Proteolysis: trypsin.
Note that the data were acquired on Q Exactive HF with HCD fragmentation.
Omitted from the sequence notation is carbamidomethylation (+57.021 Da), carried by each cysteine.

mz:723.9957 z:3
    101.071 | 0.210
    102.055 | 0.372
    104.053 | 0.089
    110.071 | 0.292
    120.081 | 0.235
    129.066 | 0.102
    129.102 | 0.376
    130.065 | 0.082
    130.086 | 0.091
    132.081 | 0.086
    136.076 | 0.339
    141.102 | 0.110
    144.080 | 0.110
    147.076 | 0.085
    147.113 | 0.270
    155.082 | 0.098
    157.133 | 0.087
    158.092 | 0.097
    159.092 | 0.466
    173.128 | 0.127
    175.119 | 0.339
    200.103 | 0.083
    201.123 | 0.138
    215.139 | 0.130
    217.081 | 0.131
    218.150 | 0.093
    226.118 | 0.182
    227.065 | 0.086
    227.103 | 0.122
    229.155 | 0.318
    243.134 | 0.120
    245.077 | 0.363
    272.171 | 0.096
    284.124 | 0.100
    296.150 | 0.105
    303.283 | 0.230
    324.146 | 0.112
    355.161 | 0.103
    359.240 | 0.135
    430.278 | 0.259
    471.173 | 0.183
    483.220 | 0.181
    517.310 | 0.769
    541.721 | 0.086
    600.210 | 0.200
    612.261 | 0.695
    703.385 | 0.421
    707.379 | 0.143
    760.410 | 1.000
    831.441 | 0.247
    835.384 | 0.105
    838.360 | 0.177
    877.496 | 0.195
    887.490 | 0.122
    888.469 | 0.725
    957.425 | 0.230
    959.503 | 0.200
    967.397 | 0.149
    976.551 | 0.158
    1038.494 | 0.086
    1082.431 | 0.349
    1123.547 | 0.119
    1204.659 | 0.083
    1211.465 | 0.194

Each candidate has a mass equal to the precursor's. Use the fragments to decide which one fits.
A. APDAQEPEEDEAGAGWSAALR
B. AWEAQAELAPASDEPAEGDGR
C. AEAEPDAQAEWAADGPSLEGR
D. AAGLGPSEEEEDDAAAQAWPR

A, namely APDAQEPEEDEAGAGWSAALR.

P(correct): 99%
Peak assignments: Q immonium at 101.071 | E immonium at 102.055 | int(AG) at 129.066 | a2 at 141.102 | y1-17 at 158.092 | W immonium at 159.092 | y1 at 175.119 | int(AQ) at 200.103 | int(ED-28) at 217.081 | int(ED-18) at 227.065 | int(EP) at 227.103 | int(ED) at 245.077 | b3 at 284.124 | b4 at 355.161 | y3 at 359.240 | y4 at 430.278 | int(PEED) at 471.173 | b5 at 483.220 | y5 at 517.310 | int(PEEDE) at 600.210 | b6 at 612.261 | y6 at 703.385 | y7 at 760.410 | y8 at 831.441 | y16-18^2 at 835.384 | b8 at 838.360 | y9 at 888.469 | y10 at 959.503 | b9 at 967.397 | b10 at 1082.431 | b11 at 1211.465